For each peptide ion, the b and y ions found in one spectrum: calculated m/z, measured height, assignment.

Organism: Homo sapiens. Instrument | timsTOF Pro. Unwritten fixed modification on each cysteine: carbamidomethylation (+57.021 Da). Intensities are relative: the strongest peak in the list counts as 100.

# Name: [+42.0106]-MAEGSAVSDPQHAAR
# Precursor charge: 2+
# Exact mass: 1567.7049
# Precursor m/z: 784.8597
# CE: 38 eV
# Peak m/z;norm. int.;label
518.192;72;b5
589.229;54;b6
881.422;100;y8
980.491;56;y9
1051.528;67;y10

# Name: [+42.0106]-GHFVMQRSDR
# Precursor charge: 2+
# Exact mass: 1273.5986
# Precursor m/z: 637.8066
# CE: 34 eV
# Peak m/z;norm. int.;label
237.098;100;b2
377.178;77;y3
483.235;61;b4
661.338;48;y5
792.378;12;y6
985.467;47;b8

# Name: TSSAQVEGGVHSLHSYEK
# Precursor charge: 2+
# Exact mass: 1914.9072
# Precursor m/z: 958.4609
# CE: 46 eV
# Peak m/z;norm. int.;label
276.155;86;y2
475.215;100;b5
526.251;60;y4
574.283;61;b6
663.310;39;y5
703.326;93;b7
776.394;54;y6
863.426;95;y7
1000.485;38;y8
1213.596;80;y11
1253.612;57;b13
1342.639;92;y12
1441.707;27;y13

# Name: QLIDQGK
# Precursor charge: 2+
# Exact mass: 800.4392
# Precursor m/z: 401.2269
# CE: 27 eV
# Peak m/z;norm. int.;label
204.134;40;y2
332.193;38;y3
447.220;100;y4
470.261;47;b4
560.304;68;y5
673.388;30;y6

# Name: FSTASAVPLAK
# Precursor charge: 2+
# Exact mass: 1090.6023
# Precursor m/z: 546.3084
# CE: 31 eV
# Peak m/z;norm. int.;label
336.155;100;b3
407.193;7;b4
428.287;55;y4
527.355;96;y5
598.392;64;y6
685.424;76;y7
756.461;39;y8
857.509;54;y9
944.541;74;y10
945.504;75;b10

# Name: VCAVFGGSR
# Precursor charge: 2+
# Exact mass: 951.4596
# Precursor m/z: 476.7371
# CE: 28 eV
# Peak m/z;norm. int.;label
260.106;26;b2
319.172;16;y3
331.143;20;b3
376.194;18;y4
523.262;54;y5
622.331;50;y6
693.368;100;y7
853.398;18;y8